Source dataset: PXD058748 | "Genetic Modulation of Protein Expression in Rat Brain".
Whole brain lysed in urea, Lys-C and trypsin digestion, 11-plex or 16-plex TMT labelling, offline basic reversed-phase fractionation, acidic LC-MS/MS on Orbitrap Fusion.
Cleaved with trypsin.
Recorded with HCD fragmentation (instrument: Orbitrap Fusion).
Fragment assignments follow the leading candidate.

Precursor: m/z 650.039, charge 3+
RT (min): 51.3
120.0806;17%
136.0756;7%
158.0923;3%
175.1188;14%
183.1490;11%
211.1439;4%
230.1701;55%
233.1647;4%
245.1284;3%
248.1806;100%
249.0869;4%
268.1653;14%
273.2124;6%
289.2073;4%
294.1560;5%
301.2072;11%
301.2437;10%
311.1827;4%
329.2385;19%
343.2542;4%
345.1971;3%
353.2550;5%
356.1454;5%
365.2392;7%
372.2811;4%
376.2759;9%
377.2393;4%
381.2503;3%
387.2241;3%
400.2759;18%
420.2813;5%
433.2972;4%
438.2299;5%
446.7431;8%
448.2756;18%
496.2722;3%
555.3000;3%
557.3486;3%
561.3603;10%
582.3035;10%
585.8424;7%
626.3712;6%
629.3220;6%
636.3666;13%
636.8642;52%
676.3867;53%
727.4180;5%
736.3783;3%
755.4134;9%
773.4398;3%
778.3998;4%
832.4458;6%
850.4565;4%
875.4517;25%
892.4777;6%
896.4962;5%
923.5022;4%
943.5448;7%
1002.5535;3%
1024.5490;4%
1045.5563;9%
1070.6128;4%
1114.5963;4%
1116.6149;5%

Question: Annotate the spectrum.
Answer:
immonium F 120.0806
immonium Y 136.0756
y1-NH3 158.0923
y1 175.1188
int PL-CO 183.1490
int PL 211.1439
whole tag 230.1701
int PF 245.1284
int PLG 268.1653
a1 273.2124
b1 301.2072
int PGR 311.1827
int PLGL 381.2503
a2 420.2813
y7-NH3++ 438.2299
y7++ 446.7431
b2 448.2756
int PGRPF 555.3000
b3 561.3603
y4 582.3035
y11++ 636.8642
b4 676.3867
b5 773.4398
y6-NH3 778.3998
y7-NH3 875.4517
y7 892.4777
b7 943.5448
y9-NH3 1045.5563

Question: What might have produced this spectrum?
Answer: {"[+229.1629]-AFIDPLGLPGRPFYR": "99%"}

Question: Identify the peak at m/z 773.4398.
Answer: Ion: b5. m/z: 773.4398. Corresponds to the first 5 residues (AFIDP), charge 1+.

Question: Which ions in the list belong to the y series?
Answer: y1, y4, y7 and y11.

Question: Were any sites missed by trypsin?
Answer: The peptide contains none.

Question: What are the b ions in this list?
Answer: b1, b2, b3, b4, b5 and b7.